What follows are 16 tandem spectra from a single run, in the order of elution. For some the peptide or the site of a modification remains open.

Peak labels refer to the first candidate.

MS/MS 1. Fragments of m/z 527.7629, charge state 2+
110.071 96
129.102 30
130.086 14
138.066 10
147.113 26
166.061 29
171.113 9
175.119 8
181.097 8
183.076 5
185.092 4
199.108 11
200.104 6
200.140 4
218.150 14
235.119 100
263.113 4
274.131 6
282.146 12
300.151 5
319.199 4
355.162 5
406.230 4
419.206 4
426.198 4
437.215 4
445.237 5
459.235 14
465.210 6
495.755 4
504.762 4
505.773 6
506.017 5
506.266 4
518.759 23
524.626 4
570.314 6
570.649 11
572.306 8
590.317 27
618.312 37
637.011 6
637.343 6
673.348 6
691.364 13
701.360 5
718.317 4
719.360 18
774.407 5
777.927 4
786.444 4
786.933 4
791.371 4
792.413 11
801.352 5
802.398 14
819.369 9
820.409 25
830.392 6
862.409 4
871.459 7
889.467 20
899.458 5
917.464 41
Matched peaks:
b2: 235.12
immonium H: 110.07
y9: 917.46
y6: 618.31
y1-H2O: 129.10
y1: 147.11
y8: 820.41
precursor-H2O++: 518.76
y7: 719.36
y9++: 459.24
y8-H2O: 802.40
y2: 218.15
y1-NH3: 130.09
internal PT: 199.11
b8-H2O: 819.37
internal PT-CO: 171.11
internal PT-H2O: 181.10
y9-H2O: 899.46
y3: 319.20
b4-H2O: 419.21
y2-H2O: 200.14
b7-H2O: 718.32
y4: 406.23
b4: 437.22
Sequences that fit:
- HPTTPS[Formyl]STAK (40%)
- HPT[Formyl]TPSSTAK (15%)
- HPTT[Formyl]PSSTAK (15%)
- [Formyl]-HPTTPSSTAK (15%)
The site of the modification is ambiguous.

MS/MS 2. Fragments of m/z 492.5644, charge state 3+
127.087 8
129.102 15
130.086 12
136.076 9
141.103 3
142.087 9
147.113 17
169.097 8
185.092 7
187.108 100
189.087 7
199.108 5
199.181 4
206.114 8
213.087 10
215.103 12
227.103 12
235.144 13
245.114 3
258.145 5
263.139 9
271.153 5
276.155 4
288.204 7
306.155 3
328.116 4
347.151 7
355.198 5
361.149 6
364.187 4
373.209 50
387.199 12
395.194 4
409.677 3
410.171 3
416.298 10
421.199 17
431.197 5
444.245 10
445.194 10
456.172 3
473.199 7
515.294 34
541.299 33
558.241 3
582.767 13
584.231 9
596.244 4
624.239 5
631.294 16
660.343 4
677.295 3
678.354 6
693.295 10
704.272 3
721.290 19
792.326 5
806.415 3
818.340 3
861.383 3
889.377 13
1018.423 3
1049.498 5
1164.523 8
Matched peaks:
y3++: 187.11
y3: 373.21
y5: 541.30
internal PDS[Formyl]QQH: 721.29
y1: 147.11
y11+++: 421.20
y11++: 631.29
y1-H2O: 129.10
y10++: 582.77
internal PE: 227.10
b2: 215.10
y1-NH3: 130.09
internal PD: 213.09
y4: 444.25
internal PDS[Formyl]QQ: 584.23
y10: 1164.52
internal PA: 169.10
internal PD-CO: 185.09
y6: 678.35
y5++: 271.15
y2-H2O: 258.15
y3-H2O: 355.20
internal PE-CO: 199.11
y9: 1049.50
y2: 276.16
y6-H2O: 660.34
y7-NH3++: 395.19
internal PDS[Formyl]: 328.12
internal PDS[Formyl]Q: 456.17
internal PA-CO: 141.10
y7: 806.42
internal HPA: 306.16
Sequences that fit:
- DVPDS[Formyl]QQHPAPEK (85%)

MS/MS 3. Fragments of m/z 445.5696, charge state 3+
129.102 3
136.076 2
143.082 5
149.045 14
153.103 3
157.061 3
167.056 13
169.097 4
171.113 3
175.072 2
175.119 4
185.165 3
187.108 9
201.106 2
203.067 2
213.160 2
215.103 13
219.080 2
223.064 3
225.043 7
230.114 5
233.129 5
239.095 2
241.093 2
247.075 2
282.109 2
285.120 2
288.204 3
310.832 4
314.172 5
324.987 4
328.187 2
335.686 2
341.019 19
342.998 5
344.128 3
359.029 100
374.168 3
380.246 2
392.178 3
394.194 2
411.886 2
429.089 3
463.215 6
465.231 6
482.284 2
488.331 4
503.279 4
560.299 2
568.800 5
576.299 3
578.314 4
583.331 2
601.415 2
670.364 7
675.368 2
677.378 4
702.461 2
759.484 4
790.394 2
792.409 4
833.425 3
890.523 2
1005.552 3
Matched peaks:
y9++: 568.80
y6: 759.48
y8++: 503.28
y3: 488.33
y1: 175.12
a2: 171.11
y8: 1005.55
y7: 890.52
y4: 601.42
y10+++: 411.89
y6++: 380.25
y5: 702.46
Sequences that fit:
- TPMDMGTIK[Carbamidomethyl]KR (20%)
- TPMDMGTIKK[Carbamidomethyl]R (15%)
The site of the modification is ambiguous.

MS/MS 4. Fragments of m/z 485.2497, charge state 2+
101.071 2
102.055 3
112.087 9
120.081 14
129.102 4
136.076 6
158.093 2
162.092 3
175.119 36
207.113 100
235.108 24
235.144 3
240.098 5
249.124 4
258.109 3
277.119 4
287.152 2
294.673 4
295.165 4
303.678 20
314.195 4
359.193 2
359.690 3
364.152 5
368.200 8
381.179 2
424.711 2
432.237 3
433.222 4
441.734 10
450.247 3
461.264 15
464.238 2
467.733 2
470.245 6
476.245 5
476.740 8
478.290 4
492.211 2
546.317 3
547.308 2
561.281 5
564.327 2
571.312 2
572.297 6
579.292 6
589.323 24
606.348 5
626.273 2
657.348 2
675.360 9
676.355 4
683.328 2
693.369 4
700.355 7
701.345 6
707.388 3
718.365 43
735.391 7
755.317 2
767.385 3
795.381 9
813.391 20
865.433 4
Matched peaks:
a2: 207.11
y5-NH3: 718.37
y1: 175.12
y4-NH3: 589.32
b2: 235.11
y4++: 303.68
y3-NH3: 461.26
immonium F: 120.08
y6++: 441.73
b6: 795.38
immonium R-NH3: 112.09
precursor-NH3++: 476.74
y5++: 368.20
y5: 735.39
precursor-H2O++: 476.25
b3: 364.15
y4: 606.35
internal EQFR: 561.28
internal EQ-H2O: 240.10
internal FE-CO: 249.12
y2-NH3: 314.20
y6-NH3: 865.43
y6-NH3++: 433.22
y4-NH3++: 295.17
internal FE: 277.12
y3: 478.29
internal EQ: 258.11
a6: 767.39
immonium E: 102.06
internal QFR: 432.24
y5-NH3++: 359.69
y1-NH3: 158.09
b4: 492.21
immonium Q: 101.07
y5-H2O++: 359.19
Sequences that fit:
- SFEQFRR (98%)

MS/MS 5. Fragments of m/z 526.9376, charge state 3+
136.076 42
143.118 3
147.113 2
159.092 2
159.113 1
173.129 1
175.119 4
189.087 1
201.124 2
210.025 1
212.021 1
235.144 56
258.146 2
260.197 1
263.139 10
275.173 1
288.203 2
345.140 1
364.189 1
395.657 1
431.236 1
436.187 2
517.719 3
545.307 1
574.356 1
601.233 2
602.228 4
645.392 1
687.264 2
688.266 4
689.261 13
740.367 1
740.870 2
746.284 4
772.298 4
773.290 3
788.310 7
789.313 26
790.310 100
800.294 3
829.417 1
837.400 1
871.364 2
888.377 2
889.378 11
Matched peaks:
y1: 147.11
y12++ isotope: 740.87
y12++: 740.37
a2: 159.11
y2: 260.20
y7: 837.40
Sequences that fit:
- VSEQLK[Carbamidomethyl]C[Carbamidomethyl]C[Carbamidomethyl]SGILK (15%)
- VSE[Carbamidomethyl]QLKC[Carbamidomethyl]C[Carbamidomethyl]SGILK (15%)
The site of the modification is ambiguous.

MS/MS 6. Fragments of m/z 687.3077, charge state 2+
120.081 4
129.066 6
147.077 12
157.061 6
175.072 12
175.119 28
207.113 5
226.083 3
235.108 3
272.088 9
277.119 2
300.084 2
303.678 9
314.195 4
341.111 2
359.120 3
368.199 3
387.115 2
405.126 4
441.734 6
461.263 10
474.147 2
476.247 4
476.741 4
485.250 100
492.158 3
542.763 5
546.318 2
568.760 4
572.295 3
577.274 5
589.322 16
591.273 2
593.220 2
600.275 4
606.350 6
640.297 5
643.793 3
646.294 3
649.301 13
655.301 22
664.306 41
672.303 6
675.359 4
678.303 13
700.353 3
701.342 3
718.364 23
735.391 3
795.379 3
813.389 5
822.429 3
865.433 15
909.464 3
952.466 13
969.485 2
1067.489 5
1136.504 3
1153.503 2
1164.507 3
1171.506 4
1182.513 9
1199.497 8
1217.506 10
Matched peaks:
y7++: 485.25
y1: 175.12
y5-NH3: 718.36
y4-NH3: 589.32
y6-NH3: 865.43
y7-NH3: 952.47
precursor-H2O++: 678.30
b2: 175.07
a2: 147.08
y3-NH3: 461.26
y9-NH3: 1182.51
b3-H2O: 272.09
b10: 1199.50
y4: 606.35
y6++: 441.73
b2-H2O: 157.06
y8++: 542.76
internal SF-CO: 207.11
y8-NH3: 1067.49
immonium F: 120.08
y2-NH3: 314.20
b4: 405.13
y9++: 600.28
y7-NH3++: 476.74
y7-H2O++: 476.25
a10: 1171.51
y5: 735.39
b5: 492.16
internal SF: 235.11
y5++: 368.20
y10++: 643.79
y9-H2O++: 591.27
b5-H2O: 474.15
y7: 969.49
internal FE: 277.12
b4-H2O: 387.12
Sequences that fit:
- SSS[Formyl]DSFEQFRR (90%)

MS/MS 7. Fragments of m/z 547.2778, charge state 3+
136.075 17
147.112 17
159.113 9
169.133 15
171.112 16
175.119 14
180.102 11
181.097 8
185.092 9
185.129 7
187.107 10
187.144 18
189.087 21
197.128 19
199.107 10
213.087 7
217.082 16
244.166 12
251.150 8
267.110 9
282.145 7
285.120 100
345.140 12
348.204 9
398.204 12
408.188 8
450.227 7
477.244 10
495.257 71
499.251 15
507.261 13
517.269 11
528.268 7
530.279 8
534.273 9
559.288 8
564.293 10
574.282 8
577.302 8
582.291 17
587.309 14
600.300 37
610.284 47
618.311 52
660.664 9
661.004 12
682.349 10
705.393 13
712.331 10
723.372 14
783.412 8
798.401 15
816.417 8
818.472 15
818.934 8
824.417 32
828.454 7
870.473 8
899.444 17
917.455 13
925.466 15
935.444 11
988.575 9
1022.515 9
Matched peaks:
y2: 285.12
y4: 495.26
b6: 618.31
y5: 610.28
b6-H2O: 600.30
y7: 824.42
internal DT-CO: 189.09
b9-H2O: 899.44
internal DT: 217.08
internal TP-CO: 171.11
b8-H2O: 798.40
b5-H2O: 499.25
y8: 925.47
y6: 723.37
b9: 917.46
b10-NH3++: 507.26
y3: 398.20
b5: 517.27
internal TP: 199.11
y4-H2O: 477.24
y2-H2O: 267.11
internal DP-CO: 185.09
internal PIH: 348.20
y9: 1022.52
internal IH: 251.15
internal TP-H2O: 181.10
b8: 816.42
internal PTTID: 528.27
internal DP: 213.09
b9-H2O++: 450.23
Sequences that fit:
- KADTTTPTTIDPIHE (99%)

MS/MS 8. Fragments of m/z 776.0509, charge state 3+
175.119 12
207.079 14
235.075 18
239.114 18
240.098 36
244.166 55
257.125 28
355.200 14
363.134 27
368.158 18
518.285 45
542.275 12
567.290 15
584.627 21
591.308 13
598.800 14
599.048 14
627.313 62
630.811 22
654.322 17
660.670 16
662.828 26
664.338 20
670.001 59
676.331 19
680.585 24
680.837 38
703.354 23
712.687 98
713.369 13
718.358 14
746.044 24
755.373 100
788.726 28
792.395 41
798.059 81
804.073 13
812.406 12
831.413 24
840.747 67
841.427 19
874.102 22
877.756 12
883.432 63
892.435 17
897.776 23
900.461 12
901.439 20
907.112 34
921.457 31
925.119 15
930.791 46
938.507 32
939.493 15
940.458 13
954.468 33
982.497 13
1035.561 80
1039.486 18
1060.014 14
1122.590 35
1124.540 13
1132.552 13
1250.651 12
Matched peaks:
y9: 1035.56
y2: 244.17
y9++: 518.29
y10: 1122.59
y8: 938.51
b3: 363.13
b2: 235.08
a2: 207.08
y3-NH3: 355.20
y17++: 982.50
y11: 1250.65
y16-NH3++: 900.46
Sequences that fit:
- M[Oxidation]SQFQSLTHQSPPQQNVQPK (85%)

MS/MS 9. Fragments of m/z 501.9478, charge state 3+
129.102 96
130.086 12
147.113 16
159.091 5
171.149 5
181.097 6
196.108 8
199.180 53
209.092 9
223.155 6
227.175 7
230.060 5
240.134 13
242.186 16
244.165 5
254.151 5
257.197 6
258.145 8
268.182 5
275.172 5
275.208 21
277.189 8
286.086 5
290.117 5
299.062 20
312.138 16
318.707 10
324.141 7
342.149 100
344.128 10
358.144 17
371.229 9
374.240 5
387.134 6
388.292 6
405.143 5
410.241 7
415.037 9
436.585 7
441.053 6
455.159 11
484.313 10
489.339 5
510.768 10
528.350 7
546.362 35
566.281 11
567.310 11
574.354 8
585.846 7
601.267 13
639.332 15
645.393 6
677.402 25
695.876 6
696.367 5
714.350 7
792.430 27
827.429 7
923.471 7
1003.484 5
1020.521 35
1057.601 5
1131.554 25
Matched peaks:
y1-H2O: 129.10
a2: 199.18
y5: 546.36
y9: 1020.52
y7: 792.43
y10-H2O: 1131.55
y6: 677.40
y2: 275.21
internal T[Formyl]PM: 358.14
y1: 147.11
y11++: 639.33
y1-NH3: 130.09
y10-H2O++: 566.28
internal PMD: 344.13
b4: 484.31
y9++: 510.77
internal IKT[Formyl]: 371.23
y8: 923.47
b2: 227.18
y5-H2O: 528.35
b7: 827.43
y2-H2O: 257.20
y3: 388.29
y12++: 695.88
internal DMGT: 405.14
internal MGT: 290.12
y4: 489.34
Sequences that fit:
- IIKT[Formyl]PMDMGTIKK (75%)
- IIK[Formyl]TPMDMGTIKK (15%)
The site of the modification is ambiguous.

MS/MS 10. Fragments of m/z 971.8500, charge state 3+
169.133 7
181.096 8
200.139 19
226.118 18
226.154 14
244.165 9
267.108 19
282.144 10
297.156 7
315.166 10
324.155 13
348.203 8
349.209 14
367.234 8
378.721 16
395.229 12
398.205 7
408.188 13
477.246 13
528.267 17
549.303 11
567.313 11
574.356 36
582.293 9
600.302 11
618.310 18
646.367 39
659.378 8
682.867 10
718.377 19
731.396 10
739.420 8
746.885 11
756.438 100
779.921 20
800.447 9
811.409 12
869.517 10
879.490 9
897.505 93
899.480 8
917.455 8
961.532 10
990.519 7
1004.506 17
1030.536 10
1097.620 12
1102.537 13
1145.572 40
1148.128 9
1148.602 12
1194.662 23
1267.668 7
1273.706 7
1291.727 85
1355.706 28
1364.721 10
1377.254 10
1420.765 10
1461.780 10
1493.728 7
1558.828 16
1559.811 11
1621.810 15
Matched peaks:
y8: 897.51
y12: 1291.73
b11: 1145.57
y12++: 646.37
y5: 574.36
b13: 1355.71
y11: 1194.66
internal HE: 267.11
b2: 200.14
b6: 618.31
internal PTTID: 528.27
b15: 1621.81
y3: 349.21
internal PK: 226.15
internal EPP: 324.16
internal PIHE: 477.25
internal PPSL: 395.23
b15++: 811.41
y10: 1097.62
internal PPEPK: 549.30
b6-H2O: 600.30
b14++: 746.89
b10: 1030.54
b3: 315.17
y13: 1420.77
internal PPS: 282.14
y8-H2O: 879.49
y21++: 1148.13
y7: 800.45
b9: 917.46
internal PIH: 348.20
b4-H2O: 398.21
b3-H2O: 297.16
y12-H2O: 1273.71
Sequences that fit:
- KADTTTPTTIDPIHEPPSLPPEPKTTK as its M+1 isotope (99%)

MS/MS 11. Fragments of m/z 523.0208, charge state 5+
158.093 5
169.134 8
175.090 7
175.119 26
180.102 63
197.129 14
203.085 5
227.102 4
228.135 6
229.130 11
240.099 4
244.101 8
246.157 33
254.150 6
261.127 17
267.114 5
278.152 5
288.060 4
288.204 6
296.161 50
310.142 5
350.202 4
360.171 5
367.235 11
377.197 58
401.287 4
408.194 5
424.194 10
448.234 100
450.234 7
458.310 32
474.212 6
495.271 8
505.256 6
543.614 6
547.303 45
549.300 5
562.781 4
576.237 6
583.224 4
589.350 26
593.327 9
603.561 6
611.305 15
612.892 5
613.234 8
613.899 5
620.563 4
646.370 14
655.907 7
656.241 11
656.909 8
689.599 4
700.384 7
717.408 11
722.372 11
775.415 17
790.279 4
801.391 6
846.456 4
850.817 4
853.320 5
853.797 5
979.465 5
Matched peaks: nothing assigned
Sequences that fit: unidentified

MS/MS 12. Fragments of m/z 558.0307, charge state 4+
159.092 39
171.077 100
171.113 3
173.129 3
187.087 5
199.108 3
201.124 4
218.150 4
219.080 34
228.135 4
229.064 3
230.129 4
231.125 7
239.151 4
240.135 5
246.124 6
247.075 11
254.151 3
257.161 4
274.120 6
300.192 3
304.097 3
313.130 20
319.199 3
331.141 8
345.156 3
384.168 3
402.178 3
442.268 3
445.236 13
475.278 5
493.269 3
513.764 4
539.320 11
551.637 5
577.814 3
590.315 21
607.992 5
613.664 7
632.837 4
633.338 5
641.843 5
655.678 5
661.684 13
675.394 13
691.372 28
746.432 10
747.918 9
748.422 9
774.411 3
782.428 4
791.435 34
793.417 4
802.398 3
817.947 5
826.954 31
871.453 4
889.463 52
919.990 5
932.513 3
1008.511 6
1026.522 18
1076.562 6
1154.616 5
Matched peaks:
y9: 889.46
immonium W: 159.09
y15++: 791.44
a2: 219.08
y16++: 826.95
y6: 590.32
internal GSW-H2O: 313.13
y10: 1026.52
y19+++: 661.68
y9++: 445.24
b2: 247.08
y14++ isotope: 748.42
y14++: 747.92
internal GSW: 331.14
y17+++: 613.66
internal SW-CO: 246.12
y10-H2O: 1008.51
internal SW: 274.12
y16+++: 551.64
y12++: 641.84
y17++: 919.99
y16-H2O++: 817.95
y12-H2O++ isotope: 633.34
y11: 1154.62
y9-H2O: 871.45
y10++: 513.76
y2: 218.15
y2-NH3: 201.12
internal VQ: 228.14
internal QK: 257.16
y15-H2O++: 782.43
y12-H2O++: 632.84
internal GSWA: 402.18
internal PT: 199.11
internal PT-CO: 171.11
y11++: 577.81
y3: 319.20
internal SWA: 345.16
b2-H2O: 229.06
b3: 304.10
internal SLV: 300.19
Sequences that fit:
- N[Deamidated]MGSWASLVQKHPTTPSSTAK (95%)

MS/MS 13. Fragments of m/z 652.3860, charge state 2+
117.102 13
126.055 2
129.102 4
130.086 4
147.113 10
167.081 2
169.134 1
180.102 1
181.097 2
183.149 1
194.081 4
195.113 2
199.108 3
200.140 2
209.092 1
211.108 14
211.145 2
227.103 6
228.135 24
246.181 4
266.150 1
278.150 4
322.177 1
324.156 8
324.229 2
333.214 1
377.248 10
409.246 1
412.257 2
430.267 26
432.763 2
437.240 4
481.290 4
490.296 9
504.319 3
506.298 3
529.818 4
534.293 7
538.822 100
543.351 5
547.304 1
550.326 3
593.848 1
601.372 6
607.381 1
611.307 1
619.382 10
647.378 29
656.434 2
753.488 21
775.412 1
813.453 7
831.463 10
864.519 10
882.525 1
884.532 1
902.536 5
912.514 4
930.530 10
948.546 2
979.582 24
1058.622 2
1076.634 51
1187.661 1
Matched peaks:
y10++: 538.82
y10: 1076.63
internal PPT[Formyl]PLL: 647.38
y4: 430.27
y9: 979.58
b2: 228.14
y7: 753.49
b2-NH3: 211.11
y1: 147.11
y8-H2O: 864.52
y7++: 377.25
y9++: 490.30
internal PPT[Formyl]: 324.16
internal PPT[Formyl]PL: 534.29
internal PT[Formyl]: 227.10
y5: 543.35
y1-H2O: 129.10
y1-NH3: 130.09
y9-H2O++: 481.29
internal PT[Formyl]PL: 437.24
y10-H2O++: 529.82
y2: 246.18
internal PT[Formyl]-CO: 199.11
internal PT[Formyl]PLL: 550.33
y10-H2O: 1058.62
internal PP: 195.11
a2: 200.14
y4-H2O: 412.26
y6: 656.43
y8-H2O++: 432.76
internal PLL: 324.23
internal PL: 211.15
internal PT[Formyl]-H2O: 209.09
y11-H2O++: 593.85
y3: 333.21
y8: 882.53
y11-NH3: 1187.66
internal PL-CO: 183.15
internal PLLPSV: 607.38
Sequences that fit:
- VQPPT[Formyl]PLLPSVK (90%)

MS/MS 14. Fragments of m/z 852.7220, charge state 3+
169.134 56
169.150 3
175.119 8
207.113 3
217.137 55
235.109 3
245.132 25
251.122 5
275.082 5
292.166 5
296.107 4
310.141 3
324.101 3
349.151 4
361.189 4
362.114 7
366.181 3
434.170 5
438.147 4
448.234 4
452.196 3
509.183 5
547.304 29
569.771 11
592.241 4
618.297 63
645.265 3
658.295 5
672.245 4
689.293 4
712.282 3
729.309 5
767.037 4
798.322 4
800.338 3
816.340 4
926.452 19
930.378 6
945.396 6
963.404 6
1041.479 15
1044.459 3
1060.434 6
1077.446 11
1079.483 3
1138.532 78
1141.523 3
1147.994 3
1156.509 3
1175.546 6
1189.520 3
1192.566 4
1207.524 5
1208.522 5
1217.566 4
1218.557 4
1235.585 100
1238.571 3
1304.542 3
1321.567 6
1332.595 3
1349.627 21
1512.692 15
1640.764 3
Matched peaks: nothing assigned
Sequences that fit: unassigned

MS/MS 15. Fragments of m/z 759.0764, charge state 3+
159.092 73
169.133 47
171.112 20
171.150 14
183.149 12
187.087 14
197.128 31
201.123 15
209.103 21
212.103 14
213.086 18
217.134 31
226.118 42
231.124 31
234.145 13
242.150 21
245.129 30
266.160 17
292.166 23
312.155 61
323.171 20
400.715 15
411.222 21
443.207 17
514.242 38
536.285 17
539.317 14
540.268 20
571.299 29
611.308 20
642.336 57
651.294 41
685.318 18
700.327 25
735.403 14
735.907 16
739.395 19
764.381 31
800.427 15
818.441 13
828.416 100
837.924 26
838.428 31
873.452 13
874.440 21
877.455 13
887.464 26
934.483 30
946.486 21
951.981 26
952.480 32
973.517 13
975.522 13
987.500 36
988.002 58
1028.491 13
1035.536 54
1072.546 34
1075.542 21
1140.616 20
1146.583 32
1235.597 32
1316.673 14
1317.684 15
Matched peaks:
b7: 828.42
immonium W: 159.09
internal PVD: 312.16
b17++ isotope: 988.00
b6: 642.34
b18-NH3++: 1035.54
b17++: 987.50
b9: 1072.55
b16++ isotope: 952.48
b10: 1235.60
b14++ isotope: 838.43
y16++: 934.48
b5: 571.30
b15++: 887.46
b14++: 837.92
b16++: 951.98
internal PVDV: 411.22
internal ALG: 242.15
y2-H2O: 171.11
internal PVDVEA: 611.31
internal PVDVE: 540.27
internal HAAY: 443.21
internal PFYK: 536.29
b2: 266.16
Sequences that fit:
- KHAAYAWPFYKPVDVEALGL (90%)

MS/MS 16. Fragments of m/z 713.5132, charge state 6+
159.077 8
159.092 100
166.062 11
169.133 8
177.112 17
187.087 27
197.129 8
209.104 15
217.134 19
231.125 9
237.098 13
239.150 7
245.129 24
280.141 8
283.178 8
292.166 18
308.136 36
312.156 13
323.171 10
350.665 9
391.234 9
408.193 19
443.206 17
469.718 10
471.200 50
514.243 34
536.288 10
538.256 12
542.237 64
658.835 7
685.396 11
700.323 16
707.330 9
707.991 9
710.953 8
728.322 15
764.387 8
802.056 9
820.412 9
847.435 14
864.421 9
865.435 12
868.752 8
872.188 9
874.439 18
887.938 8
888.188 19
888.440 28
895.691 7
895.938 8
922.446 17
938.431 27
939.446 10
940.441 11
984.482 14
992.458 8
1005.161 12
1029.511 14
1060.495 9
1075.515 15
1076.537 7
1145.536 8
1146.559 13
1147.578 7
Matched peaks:
immonium W: 159.09
b5: 542.24
b4: 471.20
b3: 308.14
a5: 514.24
y8: 938.43
internal PF: 245.13
internal PF-CO: 217.13
internal PFY: 408.19
y8-CH4SO: 874.44
internal YK: 292.17
a4: 443.21
a6: 700.32
b6: 728.32
a2: 209.10
b2: 237.10
internal PVD: 312.16
y9++: 538.26
y26+++: 1005.16
b1: 166.06
y8++: 469.72
internal PFYK: 536.29
y17+++: 707.33
y17++: 1060.50
y19++: 1145.54
internal PV-CO: 169.13
a3: 280.14
internal PV: 197.13
y13-NH3++: 764.39
b20++: 1147.58
y11++: 658.84
Sequences that fit:
- [Formyl]-HAAYAWPFYKPVDVEALGLHDYC[Carbamidomethyl]DIIKHPM[Oxidation]DMSTIK (20%)
- [Formyl]-HAAYAWPFYKPVDVEALGLHDYC[Carbamidomethyl]DIIKHPMDM[Oxidation]STIK (20%)
The site of the modification is ambiguous.

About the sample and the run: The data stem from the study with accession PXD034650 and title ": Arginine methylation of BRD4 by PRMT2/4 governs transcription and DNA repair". Sample origin: Homo sapiens. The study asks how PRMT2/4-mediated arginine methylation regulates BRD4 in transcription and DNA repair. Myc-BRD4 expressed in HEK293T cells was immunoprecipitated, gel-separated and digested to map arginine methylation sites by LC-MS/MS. Recorded for this sample: strain: HEK293T; material: Myc-BRD4 immunoprecipitate gel band; genotype: overexpression of Myc-BRD4. Protein digestion was performed with trypsin. Fragmentation was carried out by HCD, with Orbitrap Fusion Lumos as the instrument.